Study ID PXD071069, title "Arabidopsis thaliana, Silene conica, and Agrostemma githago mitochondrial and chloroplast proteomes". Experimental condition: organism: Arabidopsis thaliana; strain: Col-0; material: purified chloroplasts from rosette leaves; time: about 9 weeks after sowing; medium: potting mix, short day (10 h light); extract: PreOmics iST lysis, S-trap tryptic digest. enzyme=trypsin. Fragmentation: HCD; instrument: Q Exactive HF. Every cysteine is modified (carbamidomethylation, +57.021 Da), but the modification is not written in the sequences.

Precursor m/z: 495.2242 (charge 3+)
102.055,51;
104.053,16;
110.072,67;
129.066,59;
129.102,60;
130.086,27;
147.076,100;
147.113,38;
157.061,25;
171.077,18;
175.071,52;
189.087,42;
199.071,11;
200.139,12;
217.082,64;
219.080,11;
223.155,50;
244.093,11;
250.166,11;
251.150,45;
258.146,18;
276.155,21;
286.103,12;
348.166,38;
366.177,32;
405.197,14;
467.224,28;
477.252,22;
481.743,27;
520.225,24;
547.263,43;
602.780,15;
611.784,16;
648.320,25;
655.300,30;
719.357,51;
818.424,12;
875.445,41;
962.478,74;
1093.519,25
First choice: SSSEMSGVAKDEEK - 0.99
PTMs: none
Elemental formula: C58H98N16O27S
Calculated monoisotopic mass: 1482.6508 Da
Backbone bonds with an ion: 12 of 13
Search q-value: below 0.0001
Observed mass: 1482.651 Da
Order taken from the database: none
Annotated peaks: 102.06 is Imm-E; 104.05 is Imm-M; 129.10 is y1-18; 130.09 is y1-17; 147.08 is a2; 147.11 is y1; 157.06 is b2-18; 175.07 is b2; 189.09 is internal SE-28; 199.07 is internal SE-18; 200.14 is internal AK; 217.08 is internal SE; 219.08 is internal MS; 244.09 is b3-18; 258.15 is y2-18; 276.16 is y2; 405.20 is y3; 481.74 is y9^2; 520.23 is y4; 547.26 is y10^2; 602.78 is y11-18^2; 611.78 is y11^2; 648.32 is y5; 655.30 is y12^2; 719.36 is y6; 818.42 is y7; 875.45 is y8; 962.48 is y9; 1093.52 is y10